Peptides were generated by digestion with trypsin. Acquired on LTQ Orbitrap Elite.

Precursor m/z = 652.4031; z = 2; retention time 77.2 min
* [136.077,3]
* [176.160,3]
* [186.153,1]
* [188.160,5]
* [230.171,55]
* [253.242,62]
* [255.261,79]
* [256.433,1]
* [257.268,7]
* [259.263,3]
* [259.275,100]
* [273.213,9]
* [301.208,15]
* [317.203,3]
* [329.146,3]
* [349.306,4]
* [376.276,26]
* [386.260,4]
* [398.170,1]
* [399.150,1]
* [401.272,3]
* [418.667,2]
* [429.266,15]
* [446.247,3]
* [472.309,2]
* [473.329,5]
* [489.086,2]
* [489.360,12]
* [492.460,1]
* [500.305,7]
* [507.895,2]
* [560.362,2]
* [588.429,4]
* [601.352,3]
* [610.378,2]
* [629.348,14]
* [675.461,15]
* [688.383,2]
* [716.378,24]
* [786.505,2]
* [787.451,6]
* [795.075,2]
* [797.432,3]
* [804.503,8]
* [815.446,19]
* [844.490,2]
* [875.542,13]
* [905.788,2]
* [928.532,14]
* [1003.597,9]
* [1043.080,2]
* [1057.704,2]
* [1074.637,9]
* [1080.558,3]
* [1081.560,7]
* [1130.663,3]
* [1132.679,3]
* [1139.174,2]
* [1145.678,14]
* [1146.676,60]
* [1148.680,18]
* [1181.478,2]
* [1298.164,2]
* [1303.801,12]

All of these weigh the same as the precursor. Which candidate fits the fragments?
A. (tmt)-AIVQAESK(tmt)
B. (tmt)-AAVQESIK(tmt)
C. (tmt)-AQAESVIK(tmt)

C = (tmt)-AQAESVIK(tmt). b and y ions with a match: 4 for A, 6 for B and 14 for C.

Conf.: 0.99
Labelled peaks:
intact tag: 230.17
y1+: 376.28
b5+: 716.38
b6+: 815.45
b2+: 429.27
b1+: 301.21
y4+: 675.46
b4+: 629.35
b7+: 928.53
y6+: 875.54
y2+: 489.36
precursor+: 1303.80
y7+: 1003.60
a1+: 273.21
y5+: 804.50
b3+: 500.31
a6+: 787.45
y3+: 588.43
a2+: 401.27
b6-H2O+: 797.43
a4+: 601.35
int QAE: 329.15
a5+: 688.38
a3+: 472.31